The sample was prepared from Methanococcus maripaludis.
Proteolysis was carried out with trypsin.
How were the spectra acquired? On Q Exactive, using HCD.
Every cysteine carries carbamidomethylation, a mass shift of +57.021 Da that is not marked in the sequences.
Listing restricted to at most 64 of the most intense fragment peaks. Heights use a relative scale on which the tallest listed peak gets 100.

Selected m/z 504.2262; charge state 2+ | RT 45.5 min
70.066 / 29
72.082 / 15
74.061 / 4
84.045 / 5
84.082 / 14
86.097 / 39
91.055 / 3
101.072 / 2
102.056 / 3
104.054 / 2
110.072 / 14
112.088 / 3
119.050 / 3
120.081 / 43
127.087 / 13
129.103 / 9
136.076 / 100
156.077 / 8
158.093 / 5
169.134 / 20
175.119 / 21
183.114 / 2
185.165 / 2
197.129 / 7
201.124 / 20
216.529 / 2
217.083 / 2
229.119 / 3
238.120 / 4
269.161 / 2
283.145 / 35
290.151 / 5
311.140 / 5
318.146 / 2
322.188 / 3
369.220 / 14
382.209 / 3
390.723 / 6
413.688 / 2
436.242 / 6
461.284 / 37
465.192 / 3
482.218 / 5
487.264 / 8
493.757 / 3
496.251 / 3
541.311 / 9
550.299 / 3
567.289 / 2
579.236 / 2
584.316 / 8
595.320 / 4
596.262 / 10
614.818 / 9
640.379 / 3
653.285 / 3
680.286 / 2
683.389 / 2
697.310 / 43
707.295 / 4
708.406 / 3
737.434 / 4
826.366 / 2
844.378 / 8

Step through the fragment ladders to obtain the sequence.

With m/z 504.2262 and charge 2+, the precursor has a neutral mass of 1006.438 Da.

Start at 19.018 (water plus a proton) and follow the y series from the C-terminus:
y1 175.119: +156.101 = R
y2 322.188: +147.069 = F
y3 482.218: +160.030 = C(+57.02)
y4 596.262: +114.044 = N
y5 697.310: +101.048 = T
y6 844.378: +147.068 = F
Difference between MH+ and the last y ion: 163.07 = Y

The sequence assigned to this spectrum is YFTNCFR, and its computed mass is 1006.433 Da.

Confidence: very high, 99%
Interpreted peaks: 175.119 -> y1; 322.188 -> y2; 482.218 -> y3; 596.262 -> y4; 697.310 -> y5; 844.378 -> y6; 311.140 -> b2; 158.093 -> y1-NH3; 465.192 -> y3-NH3; 579.236 -> y4-NH3; 680.286 -> y5-NH3; 826.366 -> y6-H2O; 413.688 -> y6-H2O^2; 283.145 -> a2; 74.061 -> immonium T; 112.088 -> immonium R-NH3; 120.081 -> immonium F; 136.076 -> immonium Y